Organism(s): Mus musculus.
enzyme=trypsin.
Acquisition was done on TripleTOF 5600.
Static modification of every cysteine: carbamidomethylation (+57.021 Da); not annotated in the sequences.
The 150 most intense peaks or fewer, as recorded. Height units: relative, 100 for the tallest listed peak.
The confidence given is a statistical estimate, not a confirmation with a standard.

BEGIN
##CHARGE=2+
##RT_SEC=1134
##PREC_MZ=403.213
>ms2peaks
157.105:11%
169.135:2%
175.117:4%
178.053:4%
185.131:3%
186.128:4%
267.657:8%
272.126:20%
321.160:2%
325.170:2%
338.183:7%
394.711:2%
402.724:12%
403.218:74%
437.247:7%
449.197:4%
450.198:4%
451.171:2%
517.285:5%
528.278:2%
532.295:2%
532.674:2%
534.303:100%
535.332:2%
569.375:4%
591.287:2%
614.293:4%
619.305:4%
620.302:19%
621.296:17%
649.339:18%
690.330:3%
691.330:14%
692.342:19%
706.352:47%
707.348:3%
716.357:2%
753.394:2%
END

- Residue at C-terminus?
  R = arginine.

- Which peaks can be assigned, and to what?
  175.117 y1; 338.183 y2; 437.247 y3; 534.303 y4; 267.657 y4²⁺; 649.339 y5; 325.170 y5²⁺; 706.352 y6; 272.126 b3; 321.160 y2-NH3; 517.285 y4-NH3; 403.218 p²⁺

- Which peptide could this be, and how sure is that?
  VGDPVYR
ID confidence: 99%
Other contenders: n/a

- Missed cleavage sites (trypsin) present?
  No.

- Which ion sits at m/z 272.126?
  m/z 272.126 is identified as b3, representing the first 3 residues (VGD), charge 1+.